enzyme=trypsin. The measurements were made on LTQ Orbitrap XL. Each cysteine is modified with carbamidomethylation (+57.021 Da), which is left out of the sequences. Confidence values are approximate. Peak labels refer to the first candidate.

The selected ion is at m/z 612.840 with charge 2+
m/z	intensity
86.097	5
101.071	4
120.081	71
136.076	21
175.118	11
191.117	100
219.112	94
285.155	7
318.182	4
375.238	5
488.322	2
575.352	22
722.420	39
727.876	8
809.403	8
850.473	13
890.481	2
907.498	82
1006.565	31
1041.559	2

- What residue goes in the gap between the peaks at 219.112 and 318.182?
  Observed 99.070, residue mass 99.068, matched to valine (V).

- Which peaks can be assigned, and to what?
  175.118: y1
375.238: y3
488.322: y4
575.352: y5
722.420: y6
850.473: y7
907.498: y8
1006.565: y9
219.112: b2
318.182: b3
890.481: y8-NH3
191.117: a2
285.155: VGQ internal
86.097: imm. L/I
101.071: imm. Q
120.081: imm. F

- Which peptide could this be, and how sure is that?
  AFVGQFSLSLR
ID confidence: high, 99%
Runners-up: none

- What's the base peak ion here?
  m/z 191.117: a2, the first 2 residues (AF), charge 1+, minus CO.

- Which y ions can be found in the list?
  y1, y3, y4, y5, y6, y7, y8 and y9.

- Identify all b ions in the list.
  b2 and b3.

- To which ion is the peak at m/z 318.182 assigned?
  The peak at m/z 318.182 comes from b3, that is, the first 3 residues (AFV), charge 1+.